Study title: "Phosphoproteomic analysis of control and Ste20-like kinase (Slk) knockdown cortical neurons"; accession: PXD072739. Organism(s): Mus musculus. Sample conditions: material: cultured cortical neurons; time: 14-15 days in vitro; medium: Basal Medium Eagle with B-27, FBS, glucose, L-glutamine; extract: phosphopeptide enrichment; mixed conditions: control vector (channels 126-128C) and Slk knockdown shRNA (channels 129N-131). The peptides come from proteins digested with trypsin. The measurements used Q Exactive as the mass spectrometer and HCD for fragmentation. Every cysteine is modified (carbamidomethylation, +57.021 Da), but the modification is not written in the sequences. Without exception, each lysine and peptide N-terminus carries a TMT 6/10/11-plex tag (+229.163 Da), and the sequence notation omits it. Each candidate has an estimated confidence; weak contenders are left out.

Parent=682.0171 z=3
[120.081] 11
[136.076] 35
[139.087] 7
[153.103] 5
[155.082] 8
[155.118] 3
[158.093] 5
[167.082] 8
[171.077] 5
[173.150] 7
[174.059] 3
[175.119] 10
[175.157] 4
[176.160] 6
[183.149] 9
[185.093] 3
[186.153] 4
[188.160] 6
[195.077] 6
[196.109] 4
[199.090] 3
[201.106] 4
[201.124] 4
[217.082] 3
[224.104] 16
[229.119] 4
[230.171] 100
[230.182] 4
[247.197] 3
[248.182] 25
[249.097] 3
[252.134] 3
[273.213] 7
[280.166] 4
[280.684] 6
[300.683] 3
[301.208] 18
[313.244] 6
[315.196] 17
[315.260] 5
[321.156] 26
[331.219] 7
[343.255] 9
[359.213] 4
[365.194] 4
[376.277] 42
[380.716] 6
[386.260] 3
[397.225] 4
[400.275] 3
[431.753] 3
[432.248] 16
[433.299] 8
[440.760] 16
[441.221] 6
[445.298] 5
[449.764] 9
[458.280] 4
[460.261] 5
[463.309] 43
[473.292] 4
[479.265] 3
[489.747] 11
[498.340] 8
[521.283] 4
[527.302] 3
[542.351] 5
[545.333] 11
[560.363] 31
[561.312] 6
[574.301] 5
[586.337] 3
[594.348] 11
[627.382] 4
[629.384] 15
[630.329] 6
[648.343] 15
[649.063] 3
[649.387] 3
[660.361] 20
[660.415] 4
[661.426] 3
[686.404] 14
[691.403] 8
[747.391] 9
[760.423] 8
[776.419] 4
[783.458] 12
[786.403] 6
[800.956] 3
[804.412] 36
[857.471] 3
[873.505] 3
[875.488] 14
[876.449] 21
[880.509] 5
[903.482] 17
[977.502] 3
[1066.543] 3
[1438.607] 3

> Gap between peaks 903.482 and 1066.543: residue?
Gap 163.061: tyrosine (Y), residue mass 163.063.

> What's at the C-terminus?
It is lysine (K).

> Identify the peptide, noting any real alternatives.
AMLDSGVYPPGS[Phospho]PSK
Estimated probability: 99%

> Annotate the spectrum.
- 136.076: imm(Y)
- 155.082: internal-PG
- 167.082: internal-PS-H2O
- 185.093: internal-PS
- 201.124: internal-LD-CO
- 229.119: internal-LD
- 230.171: tag ion
- 252.134: internal-PPG
- 273.213: a1
- 280.684: y3^2+
- 301.208: b1
- 315.196: y4-H3PO4^2+
- 376.277: y1
- 432.248: b2
- 440.760: y7-H3PO4^2+
- 441.221: y6^2+
- 445.298: y2-H2O
- 463.309: y2
- 489.747: y7^2+
- 542.351: y3-H2O
- 545.333: b3
- 560.363: y3
- 629.384: y4-H3PO4
- 660.361: b4
- 686.404: y5-H3PO4
- 747.391: b5
- 776.419: a6
- 783.458: y6-H3PO4
- 786.403: b6-H2O
- 804.412: b6
- 875.488: a7
- 880.509: y7-H3PO4
- 903.482: b7
- 1066.543: b8